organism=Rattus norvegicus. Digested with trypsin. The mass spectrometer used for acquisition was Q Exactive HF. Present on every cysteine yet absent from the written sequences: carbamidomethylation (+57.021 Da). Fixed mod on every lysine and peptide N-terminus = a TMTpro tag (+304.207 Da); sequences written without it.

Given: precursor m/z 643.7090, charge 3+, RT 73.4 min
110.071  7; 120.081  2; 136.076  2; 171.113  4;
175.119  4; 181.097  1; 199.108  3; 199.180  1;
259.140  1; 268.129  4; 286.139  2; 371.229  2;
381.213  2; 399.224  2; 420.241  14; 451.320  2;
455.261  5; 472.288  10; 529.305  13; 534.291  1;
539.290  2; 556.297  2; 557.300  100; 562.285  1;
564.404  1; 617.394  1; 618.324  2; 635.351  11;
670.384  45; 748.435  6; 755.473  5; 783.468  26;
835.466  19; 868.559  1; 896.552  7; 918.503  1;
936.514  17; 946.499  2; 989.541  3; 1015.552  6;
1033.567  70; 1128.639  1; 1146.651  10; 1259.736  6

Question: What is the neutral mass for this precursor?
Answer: With 1.00728 as the proton mass, (m/z − 1.00728) × 3 = 1928.105 Da.

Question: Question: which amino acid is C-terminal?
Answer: R, arginine.

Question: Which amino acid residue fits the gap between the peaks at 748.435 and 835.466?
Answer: Spacing 87.031 -> serine (S), residue mass 87.032.

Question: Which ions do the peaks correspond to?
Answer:
  175.119 y1 +R
  472.288 y4 +PVT
  635.351 y5 +Y
  748.435 y6 +I
  835.466 y7 +S
  936.514 y8 +T
  1033.567 y9 +P
  1146.651 y10 +L
  1259.736 y11 +L
  420.241 b1 +D
  557.300 b2 +H
  670.384 b3 +I
  783.468 b4 +L
  896.552 b5 +L
  259.140 y2-NH3
  455.261 y4-NH3
  618.324 y5-NH3
  918.503 y8-H2O
  1015.552 y9-H2O
  1128.639 y10-H2O
  539.290 b2-H2O
  529.305 a2
  755.473 a4
  868.559 a5
  171.113 internal PT-CO
  181.097 internal PT-H2O
  199.108 internal PT
  268.129 internal PTS-H2O
  286.139 internal PTS
  399.224 internal LPTS
  562.285 internal PTSIY
  110.071 immonium H
  136.076 immonium Y

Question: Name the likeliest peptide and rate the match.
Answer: DHILLPTSIYPVTR, very strong, 99%

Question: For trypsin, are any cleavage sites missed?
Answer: No, none.